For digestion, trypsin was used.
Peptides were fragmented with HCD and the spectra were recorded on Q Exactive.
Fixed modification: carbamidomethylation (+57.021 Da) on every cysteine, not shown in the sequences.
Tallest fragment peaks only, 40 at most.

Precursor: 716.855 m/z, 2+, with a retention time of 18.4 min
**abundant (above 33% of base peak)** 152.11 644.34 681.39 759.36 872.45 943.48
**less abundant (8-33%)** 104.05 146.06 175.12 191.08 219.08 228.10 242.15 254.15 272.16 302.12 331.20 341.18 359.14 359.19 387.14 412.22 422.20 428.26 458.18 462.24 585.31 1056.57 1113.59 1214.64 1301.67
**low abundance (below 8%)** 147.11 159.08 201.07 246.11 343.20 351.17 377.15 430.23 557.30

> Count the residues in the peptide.
It contains 13 residues.

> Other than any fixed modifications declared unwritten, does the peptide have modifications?
Yes, crotonylation on K12.

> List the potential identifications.
MSTGLALDSEGK[Crotonyl]R
Match probability: 90%

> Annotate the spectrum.
104.05 -> imm(M), 159.08 -> internal TG, 175.12 -> y1, 191.08 -> a2, 201.07 -> b2-H2O, 219.08 -> b2, 228.10 -> internal STG-H2O, 242.15 -> internal GLA, 246.11 -> internal STG, 254.15 -> internal GK[Crotonyl], 272.16 -> internal TGL, 302.12 -> b3-H2O, 343.20 -> internal TGLA, 359.14 -> b4-H2O, 359.19 -> internal STGL, 377.15 -> b4, 428.26 -> y3, 557.30 -> y4, 644.34 -> y5, 759.36 -> y6, 872.45 -> y7, 943.48 -> y8, 1056.57 -> y9, 1113.59 -> y10, 1214.64 -> y11, 1301.67 -> y12

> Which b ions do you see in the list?
b2 and b4.

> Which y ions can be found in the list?
y1, y3, y4, y5, y6, y7, y8, y9, y10, y11 and y12.